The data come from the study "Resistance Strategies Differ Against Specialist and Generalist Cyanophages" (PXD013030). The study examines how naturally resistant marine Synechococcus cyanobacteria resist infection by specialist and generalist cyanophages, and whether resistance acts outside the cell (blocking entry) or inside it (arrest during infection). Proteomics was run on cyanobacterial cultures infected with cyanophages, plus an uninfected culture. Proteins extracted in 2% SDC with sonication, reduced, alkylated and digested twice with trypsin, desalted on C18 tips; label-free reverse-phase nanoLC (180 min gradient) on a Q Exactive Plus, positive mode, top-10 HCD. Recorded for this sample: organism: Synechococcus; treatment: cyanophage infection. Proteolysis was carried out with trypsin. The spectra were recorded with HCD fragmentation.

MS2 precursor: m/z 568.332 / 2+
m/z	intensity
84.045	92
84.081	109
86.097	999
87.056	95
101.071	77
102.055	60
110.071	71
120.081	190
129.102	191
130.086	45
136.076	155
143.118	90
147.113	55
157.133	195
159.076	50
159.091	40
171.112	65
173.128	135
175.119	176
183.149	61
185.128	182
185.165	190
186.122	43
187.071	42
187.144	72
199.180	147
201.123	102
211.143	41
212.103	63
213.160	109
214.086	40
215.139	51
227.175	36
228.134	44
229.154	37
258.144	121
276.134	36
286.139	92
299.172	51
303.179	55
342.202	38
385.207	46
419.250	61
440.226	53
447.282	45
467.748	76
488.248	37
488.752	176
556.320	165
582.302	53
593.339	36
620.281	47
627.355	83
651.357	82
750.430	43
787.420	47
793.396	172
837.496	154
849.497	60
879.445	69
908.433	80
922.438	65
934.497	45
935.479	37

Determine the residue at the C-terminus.
Arginine, symbol R.

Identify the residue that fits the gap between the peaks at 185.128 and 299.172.
The difference is 114.044, which corresponds to asparagine (N), residue mass 114.043.

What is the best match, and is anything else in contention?
#1 ALNPLAPGLNR [near certain, 98%]

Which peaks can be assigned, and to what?
- y1, 175.119
- y5, 556.320
- y6, 627.355
- y8, 837.496
- y8^2+, 419.250
- b2, 185.128
- b3, 299.172
- a2, 157.133
- immonium L/I, 86.097
- immonium N, 87.056

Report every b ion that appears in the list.
b2 and b3.